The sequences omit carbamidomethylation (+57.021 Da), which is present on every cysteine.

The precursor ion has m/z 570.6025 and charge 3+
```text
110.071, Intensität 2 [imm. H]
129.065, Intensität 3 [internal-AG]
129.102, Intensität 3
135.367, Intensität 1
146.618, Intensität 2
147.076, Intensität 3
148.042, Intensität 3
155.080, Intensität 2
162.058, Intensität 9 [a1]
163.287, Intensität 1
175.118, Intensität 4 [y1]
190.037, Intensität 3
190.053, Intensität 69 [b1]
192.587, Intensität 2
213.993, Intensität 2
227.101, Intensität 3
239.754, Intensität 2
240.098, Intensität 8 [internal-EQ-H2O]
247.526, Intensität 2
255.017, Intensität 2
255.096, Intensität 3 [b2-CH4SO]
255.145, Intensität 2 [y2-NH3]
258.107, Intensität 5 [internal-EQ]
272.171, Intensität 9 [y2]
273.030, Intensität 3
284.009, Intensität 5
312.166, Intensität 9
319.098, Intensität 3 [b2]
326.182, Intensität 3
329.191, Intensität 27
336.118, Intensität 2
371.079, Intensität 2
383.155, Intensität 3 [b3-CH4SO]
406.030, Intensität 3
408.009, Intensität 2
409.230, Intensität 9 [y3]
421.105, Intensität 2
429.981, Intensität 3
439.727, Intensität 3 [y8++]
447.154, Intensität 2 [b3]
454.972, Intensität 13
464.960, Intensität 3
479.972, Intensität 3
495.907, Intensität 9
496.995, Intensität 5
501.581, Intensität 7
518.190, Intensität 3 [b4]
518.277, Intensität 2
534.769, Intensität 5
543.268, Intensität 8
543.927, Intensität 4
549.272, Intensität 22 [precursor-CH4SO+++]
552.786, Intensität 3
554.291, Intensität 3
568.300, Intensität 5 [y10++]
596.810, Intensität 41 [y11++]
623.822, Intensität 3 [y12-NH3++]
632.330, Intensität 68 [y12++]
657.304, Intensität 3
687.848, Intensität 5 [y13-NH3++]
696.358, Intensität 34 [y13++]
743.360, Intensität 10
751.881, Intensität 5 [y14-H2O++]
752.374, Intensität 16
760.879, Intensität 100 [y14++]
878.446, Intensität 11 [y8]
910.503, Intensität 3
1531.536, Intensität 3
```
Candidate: (ac)-M(ox)EQAGTRPAATEHPR
Chance of being right: 99%
Monoisotopic mass: 1708.7951 Da
Organism: Homo sapiens
Precursor neutral mass: 1708.786 Da
Order not shown by the fragments: T6-R7, P8-E12

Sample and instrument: The origin of the sample is Homo sapiens. Proteolysis: trypsin. How were the ions fragmented? By HCD.